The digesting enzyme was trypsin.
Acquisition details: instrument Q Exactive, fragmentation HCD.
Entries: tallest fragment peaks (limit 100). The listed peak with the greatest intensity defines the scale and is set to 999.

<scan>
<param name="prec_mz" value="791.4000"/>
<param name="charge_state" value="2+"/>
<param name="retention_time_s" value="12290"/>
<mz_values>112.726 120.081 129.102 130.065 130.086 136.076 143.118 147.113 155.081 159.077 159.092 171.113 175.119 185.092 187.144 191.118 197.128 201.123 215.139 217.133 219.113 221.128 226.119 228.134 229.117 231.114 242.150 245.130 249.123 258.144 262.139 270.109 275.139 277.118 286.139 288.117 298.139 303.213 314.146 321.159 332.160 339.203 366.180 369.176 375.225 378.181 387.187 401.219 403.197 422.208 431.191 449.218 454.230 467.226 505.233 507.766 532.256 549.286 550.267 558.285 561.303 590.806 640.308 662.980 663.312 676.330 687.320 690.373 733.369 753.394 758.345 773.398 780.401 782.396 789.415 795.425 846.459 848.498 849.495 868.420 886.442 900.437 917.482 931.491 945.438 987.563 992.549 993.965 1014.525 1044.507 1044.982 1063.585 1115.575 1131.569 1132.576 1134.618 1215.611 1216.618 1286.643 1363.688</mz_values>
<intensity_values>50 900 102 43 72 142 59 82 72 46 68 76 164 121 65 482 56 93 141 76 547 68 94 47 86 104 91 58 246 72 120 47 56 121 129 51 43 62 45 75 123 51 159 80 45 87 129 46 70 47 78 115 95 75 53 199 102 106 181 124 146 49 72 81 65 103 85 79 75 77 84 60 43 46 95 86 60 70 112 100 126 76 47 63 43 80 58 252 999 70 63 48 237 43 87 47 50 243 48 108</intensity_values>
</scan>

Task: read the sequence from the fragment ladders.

The precursor, m/z 791.4000 with charge state 2+, has neutral mass 1580.785 Da.

Stepping through the y ions from the C-terminus, beginning from water plus a proton (19.018):
y1 147.113: +128.095 = K
y2 262.139: +115.026 = D
y3 375.225: +113.086 = L/I
y4 561.303: +186.078 = W
y5 676.330: +115.027 = D
y6 789.415: +113.085 = L/I
y7 917.482: +128.067 = Q
y8 1014.525: +97.043 = P
y9 1115.575: +101.050 = T
y10 1216.618: +101.043 = T
y11 1363.688: +147.070 = F
What is left from the last y ion to MH+: 218.10 = possibly A + F

Reading the b ions from the N-terminus, with a proton (1.007) as the start:
b2 219.113: +218.106 = possibly A + F
b3 366.180: +147.067 = F
b4 467.226: +101.046 = T

Sequence with mass gaps: [gap 218.106]FTTPQLDWLDK. Any L could be I.

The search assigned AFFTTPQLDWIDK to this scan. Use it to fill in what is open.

AF weighs 218.106, for the gap of 218.106.
The whole peptide comes to 1580.787 Da, against 1580.785 measured.

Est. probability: 99%
Explained peaks: {"147.11": "y1", "262.14": "y2", "375.23": "y3", "561.30": "y4", "676.33": "y5", "789.42": "y6", "917.48": "y7", "1014.53": "y8", "507.77": "y8 2+", "1115.58": "y9", "558.29": "y9 2+", "1216.62": "y10", "1363.69": "y11", "219.11": "b2", "366.18": "b3", "467.23": "b4", "129.10": "y1-H2O", "130.09": "y1-NH3", "900.44": "y7-NH3", "549.29": "y9-H2O 2+", "449.22": "b4-H2O", "550.27": "b5-H2O", "191.12": "a2", "782.40": "precursor-H2O 2+", "201.12": "int. LD-CO", "221.13": "int. FT-CO", "226.12": "int. PQ", "229.12": "int. LD", "231.11": "int. FT-H2O", "242.15": "int. QL", "249.12": "int. FT", "339.20": "int. PQL", "454.23": "int. PQLD", "640.31": "int. PQLDW", "753.39": "int. PQLDWI", "120.08": "Imm-F", "159.09": "Imm-W"}